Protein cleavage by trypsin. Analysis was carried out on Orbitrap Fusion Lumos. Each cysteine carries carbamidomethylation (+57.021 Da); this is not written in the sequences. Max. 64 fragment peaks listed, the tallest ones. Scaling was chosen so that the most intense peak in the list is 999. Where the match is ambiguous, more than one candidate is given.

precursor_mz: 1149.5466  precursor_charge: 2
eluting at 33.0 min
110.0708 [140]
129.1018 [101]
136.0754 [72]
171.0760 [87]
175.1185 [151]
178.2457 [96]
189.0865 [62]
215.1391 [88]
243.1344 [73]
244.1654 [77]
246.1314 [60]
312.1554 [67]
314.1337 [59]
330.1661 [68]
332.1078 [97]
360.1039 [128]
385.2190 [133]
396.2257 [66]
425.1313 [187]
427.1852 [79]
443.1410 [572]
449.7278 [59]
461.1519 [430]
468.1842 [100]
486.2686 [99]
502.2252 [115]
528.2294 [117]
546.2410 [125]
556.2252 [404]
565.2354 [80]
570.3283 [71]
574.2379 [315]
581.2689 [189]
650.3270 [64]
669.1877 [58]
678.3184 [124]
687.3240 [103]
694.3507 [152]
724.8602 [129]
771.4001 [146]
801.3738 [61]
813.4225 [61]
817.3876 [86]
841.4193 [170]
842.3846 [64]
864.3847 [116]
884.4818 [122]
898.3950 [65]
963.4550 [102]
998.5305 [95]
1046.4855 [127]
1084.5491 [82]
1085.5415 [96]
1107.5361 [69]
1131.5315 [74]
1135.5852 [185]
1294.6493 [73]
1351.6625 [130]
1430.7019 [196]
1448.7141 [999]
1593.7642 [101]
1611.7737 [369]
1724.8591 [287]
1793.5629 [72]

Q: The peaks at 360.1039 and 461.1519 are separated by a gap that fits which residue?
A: The gap comes to 101.0480. The residue that fits is threonine (T), residue mass 101.0477.

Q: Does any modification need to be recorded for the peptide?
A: No modifications to list.

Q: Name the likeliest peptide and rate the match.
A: EDDTIIYPSEHNIGEVTHTK
Est. probability: 99%
Other candidates: -

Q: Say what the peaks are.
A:
- 110.07: immonium H
- 129.10: y1-H2O
- 136.08: immonium Y
- 215.14: TI internal
- 312.16: DTI-H2O internal
- 314.13: PSE internal
- 330.17: DTI internal
- 332.11: a3
- 360.10: b3
- 385.22: y3
- 443.14: b4-H2O
- 461.15: b4
- 468.18: SEHN internal
- 486.27: y4
- 546.24: a5
- 556.23: b5-H2O
- 565.24: PSEHN internal
- 574.24: b5
- 678.32: PSEHNI internal
- 687.32: b6
- 724.86: y13++
- 771.40: y7
- 884.48: y8
- 998.53: y9
- 1135.59: y10
- 1351.66: y12
- 1430.70: y13-H2O
- 1448.71: y13
- 1593.76: y14-H2O
- 1611.77: y14
- 1724.86: y15

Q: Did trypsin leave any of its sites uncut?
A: No missed sites.

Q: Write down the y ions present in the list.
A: y3, y4, y7, y8, y9, y10, y12, y13, y14 and y15.

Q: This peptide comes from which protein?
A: Cell surface protein (PI172_1433, A0AAD1BK27), residues 22 to 41 (other genes whose proteins hold it: 13).